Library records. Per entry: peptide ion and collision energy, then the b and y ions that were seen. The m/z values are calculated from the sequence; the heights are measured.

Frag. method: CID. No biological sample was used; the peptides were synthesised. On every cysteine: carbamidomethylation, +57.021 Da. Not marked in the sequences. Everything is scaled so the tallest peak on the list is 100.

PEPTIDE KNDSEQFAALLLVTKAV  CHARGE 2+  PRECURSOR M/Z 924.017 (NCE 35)
865.478 : 100 b16^2
856.587 : 52 y8
1429.769 : 45 b13
1330.700 : 31 b12
1217.616 : 28 b11
1104.532 : 22 b10
1530.816 : 17 b14
991.448 : 16 b9
765.912 : 16 b14^2
609.312 : 14 b11^2
849.374 : 13 b7
829.959 : 13 b15^2
743.503 : 11 y7
630.419 : 11 y6
418.266 : 10 y4
552.770 : 10 b10^2
998.661 : 9 y10
665.854 : 8 b12^2
1273.788 : 7 y12
715.388 : 7 b13^2
702.305 : 7 b6
574.247 : 7 b5
1145.729 : 7 y11
517.334 : 6 y5
1489.862 : 6 y14
802.948 : 6 y15^2
317.218 : 5 y3
358.172 : 4 b3
1718.932 : 4 y16
445.204 : 3 b4
1402.830 : 3 y13
1604.889 : 3 y15
496.228 : 3 b9^2
745.435 : 3 y14^2
637.398 : 3 y12^2
573.368 : 2 y11^2
460.709 : 2 b8^2
927.624 : 1 y9
464.315 : 1 y9^2
1658.911 : 1 b15
1729.948 : 1 b16

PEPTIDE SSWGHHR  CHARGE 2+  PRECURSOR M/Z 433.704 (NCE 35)
346.649 : 100 b6^2
346.672 : 100 y5^2
506.258 : 89 y4
692.290 : 60 b6
692.338 : 60 y5
312.178 : 59 y2
175.071 : 37 b2
175.119 : 37 y1
449.237 : 30 y3
555.231 : 28 b5
390.188 : 22 y6^2
418.172 : 10 b4
361.151 : 3 b3
253.633 : 3 y4^2

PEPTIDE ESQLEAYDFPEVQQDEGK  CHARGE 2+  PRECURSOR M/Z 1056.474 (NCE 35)
1029.485 : 100 y9
1291.580 : 44 y11
1176.553 : 39 y10
1454.643 : 33 y12
1083.463 : 27 b9
1525.681 : 23 y13
803.389 : 21 y7
704.321 : 17 y6
936.395 : 17 b8
1408.627 : 14 b12
821.368 : 12 b7
1654.723 : 8 y14
658.304 : 8 b6
576.262 : 6 y5
1536.685 : 6 b13
587.267 : 5 b5
948.437 : 5 y16^2
1309.558 : 4 b11
448.204 : 4 y4
932.432 : 4 y8
1664.744 : 3 b14
1908.813 : 3 b16
884.407 : 2 y15^2
1767.807 : 2 y15
458.225 : 2 b4
1779.771 : 2 b15
991.953 : 1 y17^2
1180.516 : 1 b10
1965.835 : 1 b17
827.865 : 1 y14^2
333.177 : 1 y3
345.140 : 1 b3
763.344 : 1 y13^2
515.246 : 1 y9^2
646.294 : 1 y11^2
1895.866 : 1 y16

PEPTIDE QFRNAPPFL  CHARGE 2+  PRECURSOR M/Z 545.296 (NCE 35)
473.276 : 100 y4
479.748 : 81 b8^2
617.315 : 68 b5
406.214 : 24 b7^2
376.223 : 18 y3
714.368 : 13 b6
814.457 : 6 y7
357.688 : 5 b6^2
958.489 : 4 b8
432.235 : 3 b3
481.266 : 3 y8^2
279.170 : 2 y2
276.134 : 2 b2
407.732 : 1 y7^2
658.356 : 1 y6
811.421 : 1 b7
961.525 : 1 y8
309.161 : 1 b5^2

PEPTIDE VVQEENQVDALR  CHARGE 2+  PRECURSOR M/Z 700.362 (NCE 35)
601.294 : 100 y10^2
474.267 : 41 y4
1073.522 : 36 y9
815.437 : 36 y7
573.336 : 27 y5
944.480 : 23 y8
926.458 : 22 b8
359.240 : 16 y3
585.288 : 15 b5
827.389 : 13 b7
1225.606 : 12 b11
1201.581 : 12 y10
288.203 : 10 y2
650.828 : 10 y11^2
327.203 : 10 b3
1112.522 : 10 b10
1041.485 : 10 b9
456.245 : 8 b4
472.743 : 1 y8^2
408.222 : 1 y7^2
199.144 : 1 b2
537.265 : 1 y9^2
351.201 : 1 y6^2
1300.649 : 1 y11

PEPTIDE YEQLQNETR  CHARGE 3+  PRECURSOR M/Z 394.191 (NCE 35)
519.252 : 100 y4
534.256 : 91 b4
380.701 : 36 y6^2
662.314 : 31 b5
421.172 : 24 b3
405.209 : 19 y3
276.167 : 19 y2
260.130 : 18 y4^2
293.113 : 16 b2
324.159 : 15 y5^2
444.730 : 8 y7^2
175.119 : 7 y1
203.108 : 2 y3^2
776.357 : 1 b6
760.395 : 1 y6
647.311 : 1 y5

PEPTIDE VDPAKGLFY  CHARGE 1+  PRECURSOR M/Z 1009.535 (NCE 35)
795.440 : 100 y7
828.461 : 48 b8
681.393 : 21 b7
627.350 : 10 y5
511.287 : 2 b5
568.309 : 2 b6
383.193 : 2 b4
698.387 : 2 y6
910.467 : 1 y8
329.150 : 1 y2
312.155 : 1 b3
499.255 : 1 y4
442.234 : 1 y3

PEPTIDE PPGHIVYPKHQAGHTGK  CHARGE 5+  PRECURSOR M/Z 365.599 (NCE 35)
408.548 : 100 y11^3
389.193 : 67 b4
530.786 : 57 y10^2
279.144 : 53 y8^3
354.193 : 47 y10^3
418.212 : 28 y8^2
330.524 : 27 b9^3
301.176 : 25 b6^2
251.642 : 24 b5^2
441.570 : 19 y12^3
502.277 : 16 b5
382.708 : 15 b7^2
305.182 : 15 y3
499.262 : 14 y5
349.683 : 14 y7^2
764.409 : 12 b7
195.100 : 11 b4^2
195.113 : 11 b2
431.235 : 11 b8^2
612.318 : 10 y11^2
601.346 : 10 b6
482.260 : 10 y9^2
321.842 : 10 y9^3
507.269 : 9 b14^3
461.582 : 9 b13^3
442.241 : 9 y4
442.575 : 9 b12^3
495.282 : 8 b9^2
479.265 : 6 y13^3
221.624 : 5 y4^2
376.210 : 5 b10^3
570.299 : 4 y6
543.958 : 4 y15^3
147.113 : 4 y1
204.134 : 4 y2
661.852 : 3 y12^2
698.358 : 3 y7
524.951 : 3 y14^3
250.135 : 3 y5^2
835.417 : 2 y8
167.092 : 2 y5^3
663.359 : 1 b12^2
153.095 : 1 y3^2
576.309 : 1 y16^3
691.870 : 1 b13^2
861.462 : 1 b8
718.394 : 1 y13^2
989.557 : 1 b9
148.085 : 1 y4^3

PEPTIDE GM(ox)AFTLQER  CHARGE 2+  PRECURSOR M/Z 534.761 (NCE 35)
864.457 : 100 y7
646.352 : 92 y5
793.420 : 70 y6
432.220 : 42 y3
423.170 : 36 b4
545.304 : 33 y4
276.101 : 33 b3
304.162 : 29 y2
205.064 : 28 b2
637.301 : 17 b6
524.217 : 16 b5
765.360 : 13 b7
506.250 : 10 y8^2
894.403 : 7 b8
175.119 : 5 y1
397.214 : 1 y6^2

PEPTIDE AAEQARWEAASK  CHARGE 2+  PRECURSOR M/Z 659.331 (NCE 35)
1084.517 : 100 b10
942.443 : 86 b8
376.219 : 53 y4
1171.549 : 50 b11
523.773 : 40 y9^2
1013.480 : 40 b9
234.145 : 31 y2
627.321 : 25 b6
588.294 : 23 y10^2
305.182 : 19 y3
691.341 : 14 y6
507.244 : 13 b9^2
918.479 : 12 y8
813.400 : 11 b7
847.442 : 11 y7
542.762 : 10 b10^2
1046.538 : 9 y9
505.262 : 9 y5
471.725 : 9 b8^2
586.278 : 8 b11^2
623.812 : 7 y11^2
1175.580 : 4 y10
272.124 : 3 b3
400.183 : 2 b4
407.204 : 1 b7^2
459.743 : 1 y8^2